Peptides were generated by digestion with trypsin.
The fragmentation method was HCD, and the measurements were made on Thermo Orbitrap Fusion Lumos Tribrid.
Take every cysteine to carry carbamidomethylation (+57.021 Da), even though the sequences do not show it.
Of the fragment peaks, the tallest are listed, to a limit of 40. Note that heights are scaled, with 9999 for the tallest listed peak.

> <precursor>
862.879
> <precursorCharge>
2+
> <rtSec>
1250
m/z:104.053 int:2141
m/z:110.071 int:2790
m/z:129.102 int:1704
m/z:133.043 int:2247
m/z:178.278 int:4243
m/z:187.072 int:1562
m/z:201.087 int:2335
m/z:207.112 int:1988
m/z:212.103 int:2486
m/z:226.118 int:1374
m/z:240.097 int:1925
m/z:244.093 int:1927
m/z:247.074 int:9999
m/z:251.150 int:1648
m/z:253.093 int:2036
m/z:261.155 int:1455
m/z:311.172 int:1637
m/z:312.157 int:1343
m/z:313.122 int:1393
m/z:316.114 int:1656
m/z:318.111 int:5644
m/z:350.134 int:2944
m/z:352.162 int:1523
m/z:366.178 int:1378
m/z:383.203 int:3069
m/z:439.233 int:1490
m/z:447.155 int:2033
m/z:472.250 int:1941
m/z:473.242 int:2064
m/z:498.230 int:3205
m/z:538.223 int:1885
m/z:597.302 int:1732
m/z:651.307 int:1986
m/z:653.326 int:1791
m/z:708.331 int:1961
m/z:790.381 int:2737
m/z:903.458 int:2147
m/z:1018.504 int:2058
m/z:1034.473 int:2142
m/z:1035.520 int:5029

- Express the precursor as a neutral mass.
  M = (m/z − 1.00728) × 2 = 1723.743 Da.

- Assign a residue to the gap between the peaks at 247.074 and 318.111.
  The gap amounts to 71.037; the matching residue is alanine (A) at residue mass 71.037.

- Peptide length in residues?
  Residue count: 15.

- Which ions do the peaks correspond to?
  383.20 [y3 +HLN]; 498.23 [y4 +D]; 597.30 [y5 +V]; 1035.52 [y9]; 247.07 [b2 +MD]; 318.11 [b3 +A]; 447.16 [b4 +E]; 366.18 [y3-NH3]; 708.33 [y6-NH3]; 187.07 [internal-DA]; 201.09 [internal-AE]; 212.10 [internal-PN]; 244.09 [internal-QD]; 251.15 [internal-HL]; 253.09 [internal-DH]; 311.17 [internal-PNV]; 316.11 [internal-DAE]; 352.16 [internal-VDH]; 439.23 [internal-PNVQ]; 653.33 [internal-PNVQVD]; 104.05 [imm. M]; 110.07 [imm. H]

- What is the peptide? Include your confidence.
  MDAEQDPNVQVDHLN - 99%

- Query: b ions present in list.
  b2, b3 and b4.

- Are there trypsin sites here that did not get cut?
  None.

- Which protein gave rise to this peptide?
  Nucleobindin-1 (NUCB1, Q02818), residues 119 to 133.